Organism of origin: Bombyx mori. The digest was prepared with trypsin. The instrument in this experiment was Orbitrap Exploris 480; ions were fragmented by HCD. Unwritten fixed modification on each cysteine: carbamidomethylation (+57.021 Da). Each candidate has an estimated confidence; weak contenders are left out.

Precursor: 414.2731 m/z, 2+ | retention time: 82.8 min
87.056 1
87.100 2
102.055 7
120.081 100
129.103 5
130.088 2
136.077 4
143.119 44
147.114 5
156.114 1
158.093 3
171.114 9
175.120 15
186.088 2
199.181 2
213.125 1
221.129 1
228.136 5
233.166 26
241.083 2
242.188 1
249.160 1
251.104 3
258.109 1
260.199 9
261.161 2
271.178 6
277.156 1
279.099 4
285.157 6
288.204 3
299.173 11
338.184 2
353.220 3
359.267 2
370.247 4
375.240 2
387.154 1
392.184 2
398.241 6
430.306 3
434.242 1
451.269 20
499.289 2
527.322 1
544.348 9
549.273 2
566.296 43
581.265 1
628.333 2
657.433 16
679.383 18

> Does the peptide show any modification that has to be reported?
No modifications to list.

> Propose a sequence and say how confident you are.
GLLNAVIK (confidence 0.99)

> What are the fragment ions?
ion	m/z
immonium N	87.06
y1-H2O	129.10
y1-NH3	130.09
a2	143.12
y1	147.11
b2	171.11
y2-H2O	242.19
y2	260.20
internal NAV	285.16
internal LNA	299.17
y3	359.27
a4	370.25
b4	398.24
y4	430.31
b5-H2O	451.27
y5-NH3	527.32
y5	544.35
y6	657.43